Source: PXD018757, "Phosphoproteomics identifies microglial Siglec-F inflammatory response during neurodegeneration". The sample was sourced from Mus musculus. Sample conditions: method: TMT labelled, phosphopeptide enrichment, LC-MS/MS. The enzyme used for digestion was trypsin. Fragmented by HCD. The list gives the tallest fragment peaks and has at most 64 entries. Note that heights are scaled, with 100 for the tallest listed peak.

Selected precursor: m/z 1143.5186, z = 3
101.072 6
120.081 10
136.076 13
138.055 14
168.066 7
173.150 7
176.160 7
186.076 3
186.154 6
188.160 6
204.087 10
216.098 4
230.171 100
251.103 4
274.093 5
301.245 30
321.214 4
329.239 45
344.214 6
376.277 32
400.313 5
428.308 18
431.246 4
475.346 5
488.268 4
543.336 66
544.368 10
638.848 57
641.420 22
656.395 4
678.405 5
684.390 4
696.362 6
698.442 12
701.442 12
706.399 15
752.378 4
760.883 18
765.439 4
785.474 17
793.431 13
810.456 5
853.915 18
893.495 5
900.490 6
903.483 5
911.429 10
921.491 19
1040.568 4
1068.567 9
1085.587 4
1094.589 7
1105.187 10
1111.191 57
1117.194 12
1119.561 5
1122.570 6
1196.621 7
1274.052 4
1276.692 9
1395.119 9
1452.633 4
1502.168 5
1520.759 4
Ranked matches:
#1 [TMT6plex]-VVDYSQFQES[Phospho]DDADEDYGRDSGPPAK[TMT6plex], near certain, 99%
Modifications: a TMT 6/10/11-plex tag on the N-terminus, phosphorylation on S10 and a TMT 6/10/11-plex tag on K26
Formula: C138[13C]8H217N34[15N]2O57P
Precursor error: +6.0 ppm
Share of listed intensity explained: 71%
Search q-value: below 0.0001
From protein: Nuclear ubiquitous casein and cyclin-dependent kinase substrate 1 (Nucks1, Q80XU3)
Protein positions: 10-35
Observed mass: 3427.534 Da
Order not shown by the fragments: E9-D11, A13-D14, Y17-D20, P24-A25
Fragment assignments: y1 at 376.28, y3 at 544.37, y4 at 641.42, y4 2+ at 321.21, y5 at 698.44, y6 at 785.47, y10 at 1276.69, y10 2+ at 638.85, y11 2+ at 696.36, y12 at 1520.76, y12 2+ at 760.88, y14 2+ at 853.92, y15 2+ at 911.43, b1 at 329.24, b2 at 428.31, b3 at 543.34, b4 at 706.40, b5 at 793.43, b6 at 921.49, b7 at 1068.57, b8 at 1196.62, b6-H2O at 903.48, a1 at 301.25, a2 at 400.31, a4 at 678.41, a5 at 765.44, a6 at 893.50, a7 at 1040.57, int(SQ) at 216.10, int(YS) at 251.10, imm(Q) at 101.07, imm(F) at 120.08, imm(Y) at 136.08, intact tag at 230.17